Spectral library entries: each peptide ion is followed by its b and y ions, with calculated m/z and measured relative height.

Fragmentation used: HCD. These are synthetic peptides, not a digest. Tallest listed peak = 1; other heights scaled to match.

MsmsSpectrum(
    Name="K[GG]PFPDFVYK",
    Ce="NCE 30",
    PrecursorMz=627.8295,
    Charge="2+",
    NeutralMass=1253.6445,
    m_z=[1012.514, 768.393, 487.266, 310.176, 915.461, 945.483, 147.113, 340.198, 556.313, 846.414, 1108.546, 699.346, 409.245, 506.761, 671.340, 423.711, 458.234, 473.245],
    intensity=[1.00, 0.80, 0.61, 0.60, 0.57, 0.53, 0.36, 0.33, 0.25, 0.24, 0.20, 0.17, 0.08, 0.08, 0.04, 0.02, 0.01, 0.01],
    ann=["y8", "y6", "b3", "y2", "y7", "b7", "y1", "b2", "y4", "b6", "b8", "b5", "y3", "y8^2", "y5", "b6^2", "y7^2", "b7^2"]
)

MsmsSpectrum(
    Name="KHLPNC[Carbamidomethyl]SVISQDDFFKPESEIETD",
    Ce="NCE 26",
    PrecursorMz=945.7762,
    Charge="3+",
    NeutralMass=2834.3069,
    m_z=[235.092, 1180.055, 1301.118, 1236.597, 936.472, 379.245, 134.045, 525.282, 958.970, 690.340, 894.922, 1049.556, 468.740, 747.854, 821.388, 364.135, 919.389, 266.161, 1072.017, 632.827, 1047.484, 1136.588],
    intensity=[1.00, 0.69, 0.46, 0.43, 0.29, 0.27, 0.23, 0.23, 0.23, 0.21, 0.21, 0.21, 0.18, 0.18, 0.18, 0.14, 0.10, 0.09, 0.08, 0.07, 0.07, 0.06],
    ann=["y2", "b20^2", "b22^2", "b21^2", "b8", "b3", "y1", "b9^2", "b16^2", "b12^2", "b15^2", "b9", "b8^2", "b13^2", "b14^2", "y3", "y8", "b2", "b18^2", "b11^2", "y9", "b10"]
)

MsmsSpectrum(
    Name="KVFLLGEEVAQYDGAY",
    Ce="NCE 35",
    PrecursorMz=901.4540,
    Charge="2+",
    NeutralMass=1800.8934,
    m_z=[182.081, 916.514, 1015.582, 601.407, 1086.619, 253.118, 488.323, 1214.678, 787.471, 375.239, 310.140, 658.429, 588.230, 425.167, 228.171, 458.761, 508.295, 543.813, 787.326],
    intensity=[1.00, 0.54, 0.48, 0.36, 0.36, 0.26, 0.23, 0.22, 0.21, 0.12, 0.09, 0.09, 0.08, 0.06, 0.05, 0.04, 0.04, 0.04, 0.02],
    ann=["y1", "b8", "b9", "b5", "b10", "y2", "b4", "b11", "b7", "b3", "y3", "b6", "y5", "y4", "b2", "b8^2", "b9^2", "b10^2", "y7"]
)

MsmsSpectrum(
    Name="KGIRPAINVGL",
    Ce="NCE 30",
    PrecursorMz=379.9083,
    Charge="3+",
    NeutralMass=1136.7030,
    m_z=[425.767, 132.102, 850.526, 189.123, 368.745, 736.483, 186.124, 475.301, 312.203, 623.399, 455.309, 503.811],
    intensity=[1.00, 0.43, 0.32, 0.25, 0.16, 0.13, 0.07, 0.07, 0.05, 0.05, 0.04, 0.04],
    ann=["b8^2", "y1", "b8", "y2", "b7^2", "b7", "b2", "b9^2", "b6^2", "b6", "b4", "b10^2"]
)

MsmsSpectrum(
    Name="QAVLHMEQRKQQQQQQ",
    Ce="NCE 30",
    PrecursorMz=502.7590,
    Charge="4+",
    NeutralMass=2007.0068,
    m_z=[147.076, 578.634, 535.947, 536.286, 493.261, 621.320, 730.357, 200.103, 458.236, 600.316, 275.135, 299.171, 403.194, 798.887, 739.388, 803.418, 867.447, 532.927, 603.644, 627.323, 570.622, 664.837, 855.429, 275.161],
    intensity=[1.00, 0.69, 0.44, 0.30, 0.13, 0.11, 0.10, 0.09, 0.09, 0.09, 0.08, 0.07, 0.07, 0.07, 0.06, 0.06, 0.06, 0.05, 0.05, 0.05, 0.03, 0.02, 0.02, 0.01],
    ann=["y1", "b14^3", "b13^3", "y8^2", "b12^3", "b15^3", "y11^2", "b2", "y7^2", "y9^2", "y2", "b3", "y3", "y12^2", "b12^2", "b13^2", "b14^2", "y12^3", "y14^3", "y15^3", "y13^3", "y10^2", "y13^2", "b5^2"]
)

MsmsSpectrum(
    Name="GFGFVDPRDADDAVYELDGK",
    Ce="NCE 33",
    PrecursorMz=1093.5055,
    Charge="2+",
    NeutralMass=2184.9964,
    m_z=[782.368, 204.134, 319.161, 432.245, 724.351, 1292.554, 561.288, 1462.660, 682.299, 1363.591, 1563.729, 262.119, 894.457, 1177.527, 623.282, 147.113, 409.187, 1009.484, 205.097, 823.420, 991.463, 1625.723, 646.781, 731.833, 813.365, 1195.548, 877.886, 508.255, 876.436, 1754.766],
    intensity=[1.00, 0.46, 0.27, 0.24, 0.21, 0.13, 0.12, 0.11, 0.10, 0.10, 0.09, 0.08, 0.08, 0.08, 0.07, 0.06, 0.06, 0.06, 0.05, 0.05, 0.04, 0.04, 0.03, 0.03, 0.03, 0.03, 0.02, 0.01, 0.01, 0.01],
    ann=["y14^2", "y2", "y3", "y4", "y6", "b12", "y5", "b14", "b13^2", "b13", "y14", "b3", "y8", "b11", "b6", "y1", "b4", "y9", "b2", "y7", "b9", "b15", "b12^2", "b14^2", "b15^2", "y11", "b16^2", "b5", "b8", "b16"]
)

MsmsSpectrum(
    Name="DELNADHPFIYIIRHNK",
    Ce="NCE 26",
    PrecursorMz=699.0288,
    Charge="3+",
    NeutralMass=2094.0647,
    m_z=[869.463, 245.077, 926.005, 812.441, 719.409, 776.923, 650.880, 358.161, 943.547, 147.113, 1300.752, 472.204, 543.241, 780.484, 849.436, 917.965, 261.156, 472.277, 667.400, 1152.532],
    intensity=[1.00, 0.65, 0.54, 0.47, 0.38, 0.35, 0.23, 0.17, 0.10, 0.09, 0.09, 0.05, 0.05, 0.05, 0.05, 0.05, 0.04, 0.04, 0.04, 0.04],
    ann=["y14^2", "b2", "y15^2", "y13^2", "y11^2", "y12^2", "y10^2", "b3", "y7", "y1", "y10", "b4", "b5", "y6", "b14^2", "b15^2", "y2", "y7^2", "y5", "b10"]
)

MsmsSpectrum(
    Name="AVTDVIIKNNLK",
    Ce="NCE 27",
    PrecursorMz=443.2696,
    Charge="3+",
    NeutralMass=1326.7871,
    m_z=[579.348, 729.462, 471.311, 171.113, 616.378, 842.546, 528.824, 628.882, 147.113, 421.777, 488.283, 365.235, 712.424, 941.614, 260.197],
    intensity=[1.00, 0.23, 0.19, 0.16, 0.16, 0.15, 0.12, 0.09, 0.05, 0.05, 0.05, 0.04, 0.03, 0.03, 0.02],
    ann=["y10^2", "y6", "y8^2", "b2", "y5", "y7", "y9^2", "y11^2", "y1", "y7^2", "y4", "y6^2", "b7", "y8", "y2"]
)

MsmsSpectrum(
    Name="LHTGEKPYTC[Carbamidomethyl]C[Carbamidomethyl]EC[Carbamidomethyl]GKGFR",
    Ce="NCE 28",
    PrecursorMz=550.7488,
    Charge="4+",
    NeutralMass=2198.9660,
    m_z=[650.615, 251.150, 767.815, 637.757, 512.213, 616.932, 379.209, 587.234, 719.289, 362.682, 564.325, 352.198, 696.301, 724.356, 507.218, 538.262, 554.911, 666.357, 175.119, 507.304, 831.863, 853.398, 1013.429, 463.740, 594.279, 674.295, 738.816, 924.895],
    intensity=[1.00, 0.45, 0.33, 0.17, 0.16, 0.14, 0.07, 0.07, 0.07, 0.06, 0.06, 0.05, 0.05, 0.05, 0.04, 0.04, 0.04, 0.03, 0.02, 0.02, 0.02, 0.02, 0.02, 0.01, 0.01, 0.01, 0.01, 0.01],
    ann=["y16^3", "b2", "y12^2", "y10^2", "y12^3", "y15^3", "y3", "y9^2", "y11^2", "y6^2", "y5", "b3", "y17^3", "y6", "y8^2", "b5", "y13^3", "b6", "y1", "y4", "y13^2", "y7", "y8", "b8^2", "b10^2", "b11^2", "b12^2", "y15^2"]
)

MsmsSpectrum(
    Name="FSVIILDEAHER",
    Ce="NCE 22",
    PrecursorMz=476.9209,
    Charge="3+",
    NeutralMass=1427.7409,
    m_z=[597.828, 548.293, 491.751, 641.344, 235.108, 435.209, 869.411, 756.327, 334.176, 982.495, 447.260, 378.667, 441.220, 512.258, 304.162, 321.154, 175.119, 256.632, 560.344],
    intensity=[1.00, 0.96, 0.75, 0.64, 0.35, 0.26, 0.18, 0.15, 0.09, 0.08, 0.06, 0.05, 0.05, 0.04, 0.03, 0.03, 0.02, 0.02, 0.02],
    ann=["y10^2", "y9^2", "y8^2", "y11^2", "b2", "y7^2", "y7", "y6", "b3", "y8", "b4", "y6^2", "y3", "y4", "y2", "y5^2", "y1", "y4^2", "b5"]
)

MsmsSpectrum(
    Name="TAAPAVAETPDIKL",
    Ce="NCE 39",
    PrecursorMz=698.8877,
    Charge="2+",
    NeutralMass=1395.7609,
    m_z=[173.092, 260.197, 585.361, 373.281, 244.129, 886.488, 686.408, 985.556, 341.182, 1056.594, 1153.646, 412.219, 815.451, 488.308, 493.282, 511.287],
    intensity=[1.00, 0.48, 0.28, 0.20, 0.14, 0.10, 0.08, 0.06, 0.05, 0.05, 0.04, 0.03, 0.03, 0.02, 0.02, 0.02],
    ann=["b2", "y2", "y5", "y3", "b3", "y8", "y6", "y9", "b4", "y10", "y11", "b5", "y7", "y4", "y9^2", "b6"]
)

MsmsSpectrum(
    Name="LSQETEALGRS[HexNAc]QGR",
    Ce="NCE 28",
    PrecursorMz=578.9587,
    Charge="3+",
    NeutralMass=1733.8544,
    m_z=[811.392, 767.876, 703.847, 639.326, 759.352, 201.123, 588.802, 524.281, 432.220, 458.225, 329.182],
    intensity=[1.00, 0.83, 0.67, 0.33, 0.24, 0.12, 0.10, 0.04, 0.03, 0.03, 0.02],
    ann=["y13^2", "y12^2", "y11^2", "y10^2", "b7", "b2", "y9^2", "y8^2", "y6^2", "b4", "b3"]
)